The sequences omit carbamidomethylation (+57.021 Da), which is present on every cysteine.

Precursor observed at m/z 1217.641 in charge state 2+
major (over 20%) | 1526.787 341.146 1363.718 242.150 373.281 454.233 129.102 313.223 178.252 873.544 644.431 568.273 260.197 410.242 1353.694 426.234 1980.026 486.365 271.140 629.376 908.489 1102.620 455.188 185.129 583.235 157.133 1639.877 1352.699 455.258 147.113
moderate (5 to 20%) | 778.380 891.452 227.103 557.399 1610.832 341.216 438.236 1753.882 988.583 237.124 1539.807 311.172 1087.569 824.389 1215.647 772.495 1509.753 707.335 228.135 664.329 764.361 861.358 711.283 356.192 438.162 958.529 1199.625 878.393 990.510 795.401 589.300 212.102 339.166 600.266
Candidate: ALGVNPENIYFNNDTQSAILLK - 99%
Elemental formula: C109H172N28O35
Calculated monoisotopic mass: 2433.2540 Da
Matched intensity: 71%
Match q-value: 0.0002
Organism: Moorella thermoacetica
Residues the ladder does not order: A1-L2, P6-N8, F11-N12
Annotation:
129.102	y1-H2O+
147.113	y1+
157.133	a2+
185.129	b2+
212.102	internal NP
227.103	internal PE
228.135	internal NI
242.150	b3+
260.197	y2+
271.140	internal GVN
311.172	internal VNP
313.223	a4+
341.146	internal NPE
341.216	b4+
373.281	y3+
438.236	b5-NH3+
454.233	internal PENI
455.188	internal NPEN
455.258	b5+
486.365	y4+
557.399	y5+
644.431	y6+
664.329	b7-NH3+
764.361	internal PENIYF
772.495	y7+
778.380	b8-NH3+
795.401	b8+
873.544	y8+
891.452	b9-NH3+
908.489	b9+
988.583	y9+
990.510	y17++
1102.620	y10+
1199.625	y11-NH3+
1363.718	y12+
1509.753	y13-NH3+
1526.787	y13+
1639.877	y14+
1980.026	y17+

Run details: The sample was taken from Moorella thermoacetica ATCC 39073. Sample details: strain: ATCC 39073. Protein cleavage by trypsin. Setup: Orbitrap Fusion Lumos, HCD.